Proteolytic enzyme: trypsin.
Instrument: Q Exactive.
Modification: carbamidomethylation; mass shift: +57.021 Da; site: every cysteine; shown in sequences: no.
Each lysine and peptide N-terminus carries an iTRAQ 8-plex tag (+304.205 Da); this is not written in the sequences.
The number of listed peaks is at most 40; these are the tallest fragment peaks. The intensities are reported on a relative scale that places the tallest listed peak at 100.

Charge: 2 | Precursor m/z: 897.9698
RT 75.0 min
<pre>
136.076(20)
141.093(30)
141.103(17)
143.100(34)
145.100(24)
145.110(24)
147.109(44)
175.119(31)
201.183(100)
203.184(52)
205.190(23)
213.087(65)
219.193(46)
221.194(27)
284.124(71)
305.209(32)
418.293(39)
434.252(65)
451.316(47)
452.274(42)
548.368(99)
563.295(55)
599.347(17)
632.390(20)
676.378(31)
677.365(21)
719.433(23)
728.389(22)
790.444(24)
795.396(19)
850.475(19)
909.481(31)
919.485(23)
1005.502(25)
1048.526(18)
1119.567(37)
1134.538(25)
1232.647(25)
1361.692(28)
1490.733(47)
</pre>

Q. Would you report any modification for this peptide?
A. No reportable modification.

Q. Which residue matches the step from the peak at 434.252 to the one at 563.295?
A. Gap of 129.043 observed, consistent with residue mass 129.043 for glutamate (E).

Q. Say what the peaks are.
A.
y1: 175.119
b1: 434.252
b2: 563.295
b3: 676.378
y7: 677.365
y8: 790.444
y9: 919.485
b6: 1005.502
y10: 1048.526
y11: 1119.567
y12: 1232.647
y13: 1361.692

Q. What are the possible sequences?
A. {"EELAEELASSLSGR": "99%"}

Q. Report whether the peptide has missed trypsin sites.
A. No missed cleavages.

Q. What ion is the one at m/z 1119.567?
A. m/z 1119.567 represents y11, namely the last 11 residues (AEELASSLSGR), charge 1+.

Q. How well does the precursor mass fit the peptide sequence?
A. Theoretical m/z = 897.9730, thus error = -3.5 ppm.

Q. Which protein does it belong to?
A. Myosin-11 (MYH11, P35749), residues 1711 to 1724.